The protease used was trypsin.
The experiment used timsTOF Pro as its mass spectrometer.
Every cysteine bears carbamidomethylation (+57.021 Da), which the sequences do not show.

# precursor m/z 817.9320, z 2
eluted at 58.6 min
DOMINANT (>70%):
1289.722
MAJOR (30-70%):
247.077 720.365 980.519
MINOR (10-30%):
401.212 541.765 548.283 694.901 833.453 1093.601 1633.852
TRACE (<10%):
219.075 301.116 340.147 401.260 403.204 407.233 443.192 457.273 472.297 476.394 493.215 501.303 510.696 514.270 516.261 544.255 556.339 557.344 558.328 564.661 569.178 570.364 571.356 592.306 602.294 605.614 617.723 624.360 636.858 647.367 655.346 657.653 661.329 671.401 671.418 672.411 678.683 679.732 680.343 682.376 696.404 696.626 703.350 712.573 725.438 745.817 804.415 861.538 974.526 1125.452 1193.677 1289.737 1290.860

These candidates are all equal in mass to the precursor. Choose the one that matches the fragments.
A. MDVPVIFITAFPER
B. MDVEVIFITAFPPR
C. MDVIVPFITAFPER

Option A: MDVPVIFITAFPER.

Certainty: 99%
Ion assignments: 247.077 is b2 | 401.212 is y3 | 443.192 is b4 | 548.283 is y4 | 570.364 is internal PVIFI | 602.294 is y5-NH3 | 636.858 is y11-NH3++ | 655.346 is b6 | 694.901 is y12++ | 703.350 is y6-NH3 | 720.365 is y6 | 833.453 is y7 | 980.519 is y8 | 1093.601 is y9 | 1289.722 is y11